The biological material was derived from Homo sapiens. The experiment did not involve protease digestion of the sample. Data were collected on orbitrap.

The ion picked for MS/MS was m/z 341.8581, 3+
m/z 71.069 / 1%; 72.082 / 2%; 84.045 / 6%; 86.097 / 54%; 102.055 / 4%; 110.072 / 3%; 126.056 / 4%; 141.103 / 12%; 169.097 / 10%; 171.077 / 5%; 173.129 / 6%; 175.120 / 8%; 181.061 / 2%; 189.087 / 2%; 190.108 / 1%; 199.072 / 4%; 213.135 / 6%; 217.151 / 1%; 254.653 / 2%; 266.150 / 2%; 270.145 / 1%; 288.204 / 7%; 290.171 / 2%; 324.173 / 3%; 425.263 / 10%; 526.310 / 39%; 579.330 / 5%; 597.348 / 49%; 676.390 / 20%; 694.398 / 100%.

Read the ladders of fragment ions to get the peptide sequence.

Precursor m/z 341.8581 at 3+ works out to 1022.552 Da neutral mass.

From the C-terminus, the y series, with water plus one proton (19.018) as its origin:
y1 175.120: +156.102 = R
y2 288.204: +113.084 = L/I
y3 425.263: +137.059 = H
y4 526.310: +101.047 = T
y5 597.348: +71.038 = A
y6 694.398: +97.050 = P
Difference between MH+ and the last y ion: 329.16 = unidentified residues

Result: <gap 329.16>PATHLR, incomplete where a mass is shown. Mass does not tell L from I, so L stands for either.

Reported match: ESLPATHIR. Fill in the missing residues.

- ESL: calculated 329.159, observed 329.16
Peptide mass: 1022.551 Da (calculated).

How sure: high
Assignments:
| m/z | ion |
|---|---|
| 84.045 | immonium E-H2O |
| 86.097 | immonium L/I |
| 102.055 | a1 |
| 110.072 | immonium H |
| 141.103 | internal-PA-CO |
| 169.097 | internal-PA |
| 175.120 | y1 |
| 189.087 | a2 |
| 199.072 | b2-H2O |
| 213.135 | y3++ |
| 254.653 | y4-H2O++ |
| 270.145 | internal-PAT |
| 288.204 | y2 |
| 290.171 | y5-H2O++ |
| 425.263 | y3 |
| 526.310 | y4 |
| 597.348 | y5 |
| 676.390 | y6-H2O |
| 694.398 | y6 |